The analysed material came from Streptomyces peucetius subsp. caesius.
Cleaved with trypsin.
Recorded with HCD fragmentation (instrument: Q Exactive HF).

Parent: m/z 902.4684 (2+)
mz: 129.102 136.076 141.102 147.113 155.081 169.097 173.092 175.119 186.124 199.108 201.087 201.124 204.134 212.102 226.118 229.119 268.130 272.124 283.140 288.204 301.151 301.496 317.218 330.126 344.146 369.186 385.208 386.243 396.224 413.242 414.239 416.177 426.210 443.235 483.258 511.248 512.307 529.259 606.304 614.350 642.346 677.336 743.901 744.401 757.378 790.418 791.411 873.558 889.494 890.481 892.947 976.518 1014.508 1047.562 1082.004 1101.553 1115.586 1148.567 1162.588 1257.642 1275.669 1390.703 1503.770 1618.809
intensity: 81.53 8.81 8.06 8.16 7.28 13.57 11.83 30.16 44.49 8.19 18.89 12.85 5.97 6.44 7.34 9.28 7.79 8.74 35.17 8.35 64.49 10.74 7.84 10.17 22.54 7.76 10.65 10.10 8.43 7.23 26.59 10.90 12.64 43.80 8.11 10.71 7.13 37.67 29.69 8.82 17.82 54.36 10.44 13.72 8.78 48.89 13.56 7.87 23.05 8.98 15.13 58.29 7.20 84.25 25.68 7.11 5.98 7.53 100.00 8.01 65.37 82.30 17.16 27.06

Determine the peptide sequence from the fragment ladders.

Precursor at m/z 902.4684 and 2+, hence neutral mass 1802.922 Da.

Start at 19.018 (water plus a proton) and follow the y series from the C-terminus:
y1 175.119: +156.101 = R
y? 443.235: +268.116 = a gap consistent with H + M
y? 606.304: +163.069 = Y
y? 677.336: +71.032 = A
y? 790.418: +113.082 = L/I
y? 889.494: +99.076 = V
y? 976.518: +87.024 = S
y? 1047.562: +71.044 = A
y? 1162.588: +115.026 = D
y? 1275.669: +113.081 = L/I
y? 1390.703: +115.034 = D
y? 1503.770: +113.067 = L/I
y? 1618.809: +115.039 = D
What remains between the final y ion and the whole peptide (MH+)? 185.12 = a gap consistent with G + K

From the N-terminus, the b series, with one proton (1.007) as its origin:
b2 186.124: +185.117 = a gap consistent with G + K
b3 301.151: +115.027 = D
b4 414.239: +113.088 = L/I
b5 529.259: +115.020 = D
b6 642.346: +113.087 = L/I
b7 757.378: +115.032 = D
b? 1014.508: +257.130 = a gap consistent with A + W, or E + K, or R + T

Partial sequence: [185.117 Da]DLDLDASVLAY[268.116 Da]R. Leu and Ile weigh the same, so both are written L.

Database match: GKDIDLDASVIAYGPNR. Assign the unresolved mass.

185.117 Da is GK, whose residues add up to 185.116.
268.116 Da is GPN, whose residues add up to 268.117.
Whole peptide: calculated 1802.916 Da, measured 1802.922.

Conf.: confident
Assigned peaks:
175.119 y1
443.235 y4
606.304 y5
677.336 y6
790.418 y7
889.494 y8
976.518 y9
1047.562 y10
1162.588 y11
1275.669 y12
1390.703 y13
1503.770 y14
1618.809 y15
186.124 b2
301.151 b3
414.239 b4
529.259 b5
642.346 b6
757.378 b7
1014.508 b10
369.186 y3-NH3
426.210 y4-NH3
1257.642 y12-H2O
169.097 b2-NH3
283.140 b3-H2O
396.224 b4-H2O
511.248 b5-H2O
386.243 a4
614.350 a6
155.081 internal GP
201.124 internal DI-CO
212.102 internal PN
229.119 internal DI
344.146 internal DID
136.076 immonium Y